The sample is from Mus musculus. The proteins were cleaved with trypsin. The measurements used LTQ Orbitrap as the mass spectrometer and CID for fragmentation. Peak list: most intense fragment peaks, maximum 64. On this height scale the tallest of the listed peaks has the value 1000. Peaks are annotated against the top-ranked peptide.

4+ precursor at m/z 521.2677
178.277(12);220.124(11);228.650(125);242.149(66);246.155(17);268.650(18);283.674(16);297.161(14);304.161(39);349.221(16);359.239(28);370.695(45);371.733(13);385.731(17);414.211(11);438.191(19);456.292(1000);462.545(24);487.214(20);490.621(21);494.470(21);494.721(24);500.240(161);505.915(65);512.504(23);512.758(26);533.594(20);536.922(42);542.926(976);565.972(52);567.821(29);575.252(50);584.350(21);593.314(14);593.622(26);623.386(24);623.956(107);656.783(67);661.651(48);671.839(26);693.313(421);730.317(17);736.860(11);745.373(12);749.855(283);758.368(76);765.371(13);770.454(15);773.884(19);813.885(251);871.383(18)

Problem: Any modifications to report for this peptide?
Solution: No, nothing to report.

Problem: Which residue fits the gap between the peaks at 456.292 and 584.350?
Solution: The distance between the peaks is 128.058, which fits the residue mass of glutamine (Q), 128.059.

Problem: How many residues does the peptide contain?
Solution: Peptide length = 19 residues.

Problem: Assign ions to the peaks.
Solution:
246.155: y2 +AR
359.239: y3 +L
456.292: y4 +P
228.650: y4^2+
584.350: y5 +Q
349.221: y6^2+ +L
671.839: y11^2+
745.373: y12^2+ +F
773.884: y13^2+ +G
220.124: b5^2+
268.650: b6^2+ +P
593.314: b7 +G
297.161: b7^2+
370.695: b8^2+ +F
414.211: b9^2+ +S
693.313: b13^2+
462.545: b13^3+
749.855: b14^2+ +L
500.240: b14^3+
813.885: b15^2+ +Q
542.926: b15^3+
736.860: y12-NH3^2+
765.371: y13-NH3^2+
242.149: internal LQ

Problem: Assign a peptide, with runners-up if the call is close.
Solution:
1. GRAGPPGFSEHYELQPLAR | almost certain